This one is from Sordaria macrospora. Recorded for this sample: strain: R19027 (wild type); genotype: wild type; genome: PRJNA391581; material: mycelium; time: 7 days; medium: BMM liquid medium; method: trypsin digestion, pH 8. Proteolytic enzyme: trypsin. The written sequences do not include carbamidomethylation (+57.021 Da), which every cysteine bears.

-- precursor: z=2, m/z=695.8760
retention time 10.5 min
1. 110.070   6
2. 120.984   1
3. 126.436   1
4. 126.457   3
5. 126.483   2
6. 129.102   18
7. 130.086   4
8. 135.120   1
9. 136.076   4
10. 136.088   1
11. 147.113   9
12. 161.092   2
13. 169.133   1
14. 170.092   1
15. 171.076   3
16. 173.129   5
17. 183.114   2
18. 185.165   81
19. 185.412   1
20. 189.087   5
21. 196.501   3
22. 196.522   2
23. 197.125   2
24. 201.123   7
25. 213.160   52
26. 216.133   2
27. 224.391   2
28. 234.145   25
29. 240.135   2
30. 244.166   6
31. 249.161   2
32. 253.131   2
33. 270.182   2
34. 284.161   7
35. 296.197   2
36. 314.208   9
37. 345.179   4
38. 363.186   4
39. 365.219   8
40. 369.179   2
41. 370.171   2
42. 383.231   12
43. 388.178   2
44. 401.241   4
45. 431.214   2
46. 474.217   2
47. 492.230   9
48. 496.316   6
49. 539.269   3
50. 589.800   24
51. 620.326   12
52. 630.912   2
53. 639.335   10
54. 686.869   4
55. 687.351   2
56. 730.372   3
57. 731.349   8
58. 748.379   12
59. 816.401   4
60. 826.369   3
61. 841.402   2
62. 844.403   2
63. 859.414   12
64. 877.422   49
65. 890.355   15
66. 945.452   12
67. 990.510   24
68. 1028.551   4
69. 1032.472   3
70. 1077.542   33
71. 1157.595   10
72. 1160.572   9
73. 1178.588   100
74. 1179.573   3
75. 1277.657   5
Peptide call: IVTSIEQKEESK, probability 0.99
Formula: C59H103N15O23; Monoisotopic mass: 1389.7351 Da; Precursor error: +1.7 ppm; Cleavages seen: 11 of 11; Neutral mass: 1389.737 Da; Residues the ladder does not order: none
Annotated peaks: y1-H2O 129.102, y1-NH3 130.086, y1 147.113, internal TS-CO 161.092, internal TS-H2O 171.076, internal VT-CO 173.129, internal VT-H2O 183.114, a2 185.165, internal TS 189.087, internal VT 201.123, b2 213.160, y2-H2O 216.133, y2 234.145, b3-H2O 296.197, b3 314.208, y3-H2O 345.179, y3 363.186, b4-H2O 383.231, b4 401.241, internal TSIE 431.214, y4-H2O 474.217, y4 492.230, b5-H2O 496.316, y9++ 539.269, y10++ 589.800, y5 620.326, y11++ 639.335, precursor-H2O++ 686.869, precursor-NH3++ 687.351, y6-H2O 730.372, y6-NH3 731.349, y6 748.379, y7-H2O 859.414, y7 877.422, y8 990.510, b9 1028.551, y9 1077.542, b10 1157.595, y10-H2O 1160.572, y10 1178.588, y11 1277.657